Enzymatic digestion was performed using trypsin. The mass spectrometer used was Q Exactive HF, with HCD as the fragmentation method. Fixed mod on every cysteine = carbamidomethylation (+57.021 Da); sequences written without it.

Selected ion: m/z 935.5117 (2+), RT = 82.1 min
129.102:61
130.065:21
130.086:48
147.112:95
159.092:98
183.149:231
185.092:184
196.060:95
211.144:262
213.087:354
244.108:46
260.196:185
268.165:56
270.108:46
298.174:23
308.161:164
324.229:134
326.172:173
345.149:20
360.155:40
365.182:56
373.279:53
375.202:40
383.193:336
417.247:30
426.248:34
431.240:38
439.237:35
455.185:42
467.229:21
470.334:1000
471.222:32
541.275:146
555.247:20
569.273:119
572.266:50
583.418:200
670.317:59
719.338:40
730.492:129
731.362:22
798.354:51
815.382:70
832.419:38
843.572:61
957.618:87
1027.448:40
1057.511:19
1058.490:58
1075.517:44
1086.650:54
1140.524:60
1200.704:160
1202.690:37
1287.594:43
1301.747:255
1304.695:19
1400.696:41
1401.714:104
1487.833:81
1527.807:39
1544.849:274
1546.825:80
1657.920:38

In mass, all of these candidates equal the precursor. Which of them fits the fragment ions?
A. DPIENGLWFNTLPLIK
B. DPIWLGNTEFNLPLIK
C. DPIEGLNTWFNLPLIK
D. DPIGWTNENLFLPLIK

Answer: D
Matched b and y ions stand at 12 for A, 11 for B, 11 for C and 23 for D.

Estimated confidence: confident
Fragment ions:
| m/z | ion |
|---|---|
| 129.102 | y1-H2O |
| 130.086 | y1-NH3 |
| 147.112 | y1 |
| 159.092 | Imm-W |
| 183.149 | PI-CO internal |
| 185.092 | a2 |
| 211.144 | PI internal |
| 213.087 | b2 |
| 244.108 | GW internal |
| 260.196 | y2 |
| 268.165 | PIG internal |
| 298.174 | a3 |
| 308.161 | b3-H2O |
| 324.229 | LPL internal |
| 326.172 | b3 |
| 365.182 | b4-H2O |
| 373.279 | y3 |
| 375.202 | NLF internal |
| 383.193 | b4 |
| 470.334 | y4 |
| 471.222 | NENL internal |
| 541.275 | a5 |
| 569.273 | b5 |
| 583.418 | y5 |
| 670.317 | b6 |
| 730.492 | y6 |
| 843.572 | y7 |
| 957.618 | y8 |
| 1027.448 | b9 |
| 1086.650 | y9 |
| 1140.524 | b10 |
| 1200.704 | y10 |
| 1287.594 | b11 |
| 1301.747 | y11 |
| 1400.696 | b12 |
| 1487.833 | y12 |
| 1527.807 | y13-NH3 |
| 1544.849 | y13 |
| 1657.920 | y14 |